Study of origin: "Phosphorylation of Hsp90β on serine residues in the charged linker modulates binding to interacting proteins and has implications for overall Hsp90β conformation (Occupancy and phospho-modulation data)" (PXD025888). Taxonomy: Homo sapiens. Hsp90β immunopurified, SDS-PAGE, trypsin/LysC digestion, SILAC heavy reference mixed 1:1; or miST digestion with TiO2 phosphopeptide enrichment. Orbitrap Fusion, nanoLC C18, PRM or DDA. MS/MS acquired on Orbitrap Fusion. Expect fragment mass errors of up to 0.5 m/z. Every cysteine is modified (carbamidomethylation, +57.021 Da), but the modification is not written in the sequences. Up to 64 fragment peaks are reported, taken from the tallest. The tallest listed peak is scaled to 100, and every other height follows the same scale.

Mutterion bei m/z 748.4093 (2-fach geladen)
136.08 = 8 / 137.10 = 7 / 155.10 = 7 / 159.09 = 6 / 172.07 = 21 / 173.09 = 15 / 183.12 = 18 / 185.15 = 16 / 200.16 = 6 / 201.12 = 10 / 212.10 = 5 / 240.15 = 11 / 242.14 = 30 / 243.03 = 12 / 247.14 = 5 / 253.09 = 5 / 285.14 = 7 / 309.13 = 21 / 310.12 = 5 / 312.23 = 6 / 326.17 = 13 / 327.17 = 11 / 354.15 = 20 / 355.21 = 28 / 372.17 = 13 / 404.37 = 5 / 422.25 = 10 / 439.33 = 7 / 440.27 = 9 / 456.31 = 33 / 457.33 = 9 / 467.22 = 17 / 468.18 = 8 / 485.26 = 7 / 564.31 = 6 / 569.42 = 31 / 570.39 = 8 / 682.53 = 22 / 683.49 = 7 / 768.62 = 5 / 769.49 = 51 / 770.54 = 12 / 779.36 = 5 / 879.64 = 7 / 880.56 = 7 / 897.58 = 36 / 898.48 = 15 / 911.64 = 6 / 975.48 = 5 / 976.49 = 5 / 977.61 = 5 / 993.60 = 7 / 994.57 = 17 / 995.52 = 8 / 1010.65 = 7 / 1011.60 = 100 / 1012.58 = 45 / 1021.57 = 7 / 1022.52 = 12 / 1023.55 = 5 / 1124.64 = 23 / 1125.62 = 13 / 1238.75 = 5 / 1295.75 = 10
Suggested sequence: EAGNINQSLLTLGR[Label:13C(6)15N(4)], 0.99
Molecular formula: C56[13C]6H108N16[15N]4O22 | Calculated monoisotopic mass: 1494.8030 Da | Bonds covered: 12 of 13 | Protein's organism: Homo sapiens | Observed mass: 1494.804 Da
Ions assigned:
ion	m/z
y9	1011.60
y7	769.49
y9 isotope	1012.58
y8	897.58
y4	456.31
y5	569.42
y2	242.14
y3	355.21
y10	1124.64
y6	682.53
b4-H2O	354.15
b2-H2O	183.12
y9-NH3	994.57
b5-H2O	467.22
y1	185.15
y8 isotope	898.48
y10 isotope	1125.62
b4	372.17
y7 isotope	770.54
b10-H2O	1022.52
b3-H2O	240.15
y12	1295.75
b2	201.12
y8-H2O^2+	440.27
y4 isotope	457.33
y5 isotope	570.39
y9-NH3 isotope	995.52
b5	485.26
y8-H2O	879.64
y4-NH3	439.33
y6 isotope	683.49
y9-H2O	993.60
y11	1238.75